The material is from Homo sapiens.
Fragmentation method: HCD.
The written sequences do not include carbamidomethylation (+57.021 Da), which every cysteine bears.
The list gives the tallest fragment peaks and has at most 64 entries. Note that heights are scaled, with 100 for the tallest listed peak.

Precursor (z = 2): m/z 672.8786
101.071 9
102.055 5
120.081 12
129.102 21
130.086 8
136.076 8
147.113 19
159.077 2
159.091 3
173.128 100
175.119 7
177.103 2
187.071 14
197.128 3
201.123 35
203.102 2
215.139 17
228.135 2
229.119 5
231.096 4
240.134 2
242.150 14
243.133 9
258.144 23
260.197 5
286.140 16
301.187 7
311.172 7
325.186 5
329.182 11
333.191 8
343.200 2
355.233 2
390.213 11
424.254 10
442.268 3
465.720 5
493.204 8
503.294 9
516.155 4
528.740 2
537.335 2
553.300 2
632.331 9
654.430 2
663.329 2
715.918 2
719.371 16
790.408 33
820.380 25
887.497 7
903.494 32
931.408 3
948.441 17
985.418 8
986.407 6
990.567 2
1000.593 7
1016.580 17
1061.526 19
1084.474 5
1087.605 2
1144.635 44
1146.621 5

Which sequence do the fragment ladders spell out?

The precursor at m/z 672.8786, charge 2+, has a neutral mass of 1343.743 Da.

Reading from the C-terminal end, the y series starts at water plus a proton (19.018):
y1 147.113: +128.095 = K
y2 333.191: +186.078 = W
y3 390.213: +57.022 = G
y4 503.294: +113.081 = L/I
y6 719.371: +216.077 = a gap (could be D + T, or E + S, in either order)
y7 790.408: +71.037 = A
y8 903.494: +113.086 = L/I
y9 1016.580: +113.086 = L/I
y10 1087.605: +71.025 = A
y11 1144.635: +57.030 = G
Last y ion to MH+: 200.11 = a gap (could be L/I + S, or T + V, in either order)

b ions in order from the N-terminus, measured from a proton (1.007):
b2 201.123: +200.116 = a gap (could be L/I + S, or T + V, in either order)
b3 258.144: +57.021 = G
b4 329.182: +71.038 = A
b5 442.268: +113.086 = L/I

That gives <200.116>GALLA<216.077>LGWK; these steps do not settle the rest. Read L as L or I.

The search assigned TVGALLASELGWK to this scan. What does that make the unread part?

TV weighs 200.116, for the gap of 200.116.
SE weighs 216.075, for the gap of 216.077.
Its calculated mass is 1343.745 Da, and the precursor gives 1343.743.

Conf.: 0.99
Interpreted peaks: 102.06 -> Imm-E, 129.10 -> y1-H2O, 130.09 -> y1-NH3, 147.11 -> y1, 159.08 -> internal-AS, 159.09 -> Imm-W, 173.13 -> a2, 201.12 -> b2, 215.14 -> internal-EL-CO, 228.14 -> internal-VGA, 240.13 -> b3-H2O, 242.15 -> internal-GAL, 243.13 -> internal-EL, 258.14 -> b3, 301.19 -> a4, 311.17 -> b4-H2O, 329.18 -> b4, 333.19 -> y2, 355.23 -> internal-GALL, 390.21 -> y3, 424.25 -> b5-H2O, 442.27 -> b5, 503.29 -> y4, 537.34 -> b6-H2O, 719.37 -> y6, 790.41 -> y7, 903.49 -> y8, 1016.58 -> y9, 1087.61 -> y10, 1144.64 -> y11
Another precursor seems to contribute: DAVLQGMFYFR, charge 2, m/z 673.83; its peaks: 175.12 -> y1, 187.07 -> b2, 286.14 -> b3, 820.38 -> y6, 948.44 -> y7, 1061.53 -> y8